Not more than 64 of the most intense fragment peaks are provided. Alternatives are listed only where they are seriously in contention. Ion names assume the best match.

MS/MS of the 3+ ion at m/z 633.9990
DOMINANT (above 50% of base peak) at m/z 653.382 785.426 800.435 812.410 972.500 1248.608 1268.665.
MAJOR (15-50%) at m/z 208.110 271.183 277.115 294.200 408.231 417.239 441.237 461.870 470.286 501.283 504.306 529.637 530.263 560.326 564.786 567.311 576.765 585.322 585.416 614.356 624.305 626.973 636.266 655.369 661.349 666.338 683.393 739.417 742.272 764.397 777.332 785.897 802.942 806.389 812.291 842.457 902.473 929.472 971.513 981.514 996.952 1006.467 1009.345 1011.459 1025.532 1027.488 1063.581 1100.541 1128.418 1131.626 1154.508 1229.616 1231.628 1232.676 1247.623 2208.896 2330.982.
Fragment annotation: 567.311 [b5-H2O] | 585.322 [b5] | 624.305 [b11++] | 653.382 [y5] | 785.426 [b7] | 800.435 [y6] | 842.457 [b8] | 929.472 [y7] | 971.513 [b9] | 1100.541 [b10] | 1229.616 [b11-H2O] | 1247.623 [b11]
Plausible peptides:
* KVLEDVTGEEFVLFM(+15.99)K (confidence 90%)
Mods: oxidation on M15 | Chemical formula: C87H138N18O27S | Monoisotopic mass: 1898.9700 Da | Error: +2.7 ppm | Share of listed intensity explained: 26% | Bonds covered: 6 of 15 | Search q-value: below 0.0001 | Protein match: Apoptosis inhibitor 5 (API5, Q9BZZ5) | Neutral mass: 1898.975 Da | Residues the ladder does not order: K1-D5, V6-T7, V12-K16

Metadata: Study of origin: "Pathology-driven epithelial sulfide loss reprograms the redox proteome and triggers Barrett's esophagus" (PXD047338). Sample source (organism): Homo sapiens. Recorded for this sample: material: esophageal biopsy. Protein digestion was performed with trypsin. The instrument was timsTOF Pro 2.